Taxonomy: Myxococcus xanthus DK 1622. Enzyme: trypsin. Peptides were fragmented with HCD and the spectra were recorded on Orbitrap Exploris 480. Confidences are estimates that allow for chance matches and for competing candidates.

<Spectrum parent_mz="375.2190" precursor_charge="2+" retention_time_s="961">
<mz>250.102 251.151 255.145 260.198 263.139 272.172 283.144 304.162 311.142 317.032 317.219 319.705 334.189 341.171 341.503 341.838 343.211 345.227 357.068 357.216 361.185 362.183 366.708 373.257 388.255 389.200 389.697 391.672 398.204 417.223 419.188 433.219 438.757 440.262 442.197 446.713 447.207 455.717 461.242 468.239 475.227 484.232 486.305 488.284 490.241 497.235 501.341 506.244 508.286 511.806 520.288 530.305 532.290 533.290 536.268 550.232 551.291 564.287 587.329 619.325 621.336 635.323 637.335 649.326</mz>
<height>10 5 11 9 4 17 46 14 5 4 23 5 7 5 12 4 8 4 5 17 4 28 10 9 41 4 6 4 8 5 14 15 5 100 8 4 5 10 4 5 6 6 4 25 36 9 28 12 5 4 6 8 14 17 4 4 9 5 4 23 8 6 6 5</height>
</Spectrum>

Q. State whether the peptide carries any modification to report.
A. Yes, it carries cyclisation to pyroglutamate on the N-terminus.

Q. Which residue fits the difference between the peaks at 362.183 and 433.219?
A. The gap equals 71.036 and corresponds to alanine (A), which has a residue mass of 71.037.

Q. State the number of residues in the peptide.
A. It has 7 residues.

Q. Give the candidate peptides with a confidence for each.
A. (-17.03)-QHIAGLK, probability 0.99

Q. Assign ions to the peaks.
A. y2 260.198, y3 317.219, y6++ 319.705, a3 334.189, b3 362.183, p-NH3++ 366.708, y4 388.255, b4 433.219, b5 490.241, y5 501.341

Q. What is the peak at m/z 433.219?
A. m/z 433.219 represents b4, namely the first 4 residues (QHIA), charge 1+.